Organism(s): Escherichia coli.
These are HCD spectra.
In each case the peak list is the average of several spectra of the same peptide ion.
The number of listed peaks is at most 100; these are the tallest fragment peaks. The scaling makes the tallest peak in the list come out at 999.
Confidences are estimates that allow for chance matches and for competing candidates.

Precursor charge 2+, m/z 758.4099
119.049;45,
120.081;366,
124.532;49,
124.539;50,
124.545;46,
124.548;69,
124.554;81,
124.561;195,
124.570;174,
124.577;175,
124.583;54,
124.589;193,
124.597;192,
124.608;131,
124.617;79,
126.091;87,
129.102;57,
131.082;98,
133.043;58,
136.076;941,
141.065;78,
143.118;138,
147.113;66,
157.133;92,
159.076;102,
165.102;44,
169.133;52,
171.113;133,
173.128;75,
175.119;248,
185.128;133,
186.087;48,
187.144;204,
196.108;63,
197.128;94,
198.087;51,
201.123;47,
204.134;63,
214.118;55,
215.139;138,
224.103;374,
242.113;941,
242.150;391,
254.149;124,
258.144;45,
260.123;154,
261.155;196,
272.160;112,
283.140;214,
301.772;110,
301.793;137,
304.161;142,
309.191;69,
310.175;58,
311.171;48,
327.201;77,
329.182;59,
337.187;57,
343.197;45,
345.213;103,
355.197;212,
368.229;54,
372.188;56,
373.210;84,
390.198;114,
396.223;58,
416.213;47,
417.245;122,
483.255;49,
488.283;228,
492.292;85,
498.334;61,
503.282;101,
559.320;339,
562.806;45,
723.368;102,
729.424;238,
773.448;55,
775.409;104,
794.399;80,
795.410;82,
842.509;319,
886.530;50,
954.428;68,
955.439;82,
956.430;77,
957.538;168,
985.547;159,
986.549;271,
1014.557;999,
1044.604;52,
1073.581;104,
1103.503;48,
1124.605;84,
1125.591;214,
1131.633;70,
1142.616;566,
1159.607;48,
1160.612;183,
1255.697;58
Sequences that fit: {"GTTLQGDLK[Carbamyl]AAIER": 0.99}
Modified residues: carbamylation on K9 | Explained intensity: 22% | Bonds covered: 8 of 13 | Order not fixed by the main ion series: G1-T2, Q5-K9
Fragment matches:
| m/z | ion |
|---|---|
| 242.113 | b3-H2O |
| 559.320 | y5 |
| 175.119 | y1 |
| 488.283 | y4 |
| 1125.591 | y10-H2O |
| 355.197 | b4-H2O |
| 260.123 | b3 |
| 304.161 | y2 |
| 417.245 | y3 |
| 345.213 | a4 |
| 159.076 | b2 |
| 131.082 | a2 |
| 373.210 | b4 |
| 141.065 | b2-H2O |
| 483.255 | b5-H2O |
| 343.197 | int TLQ |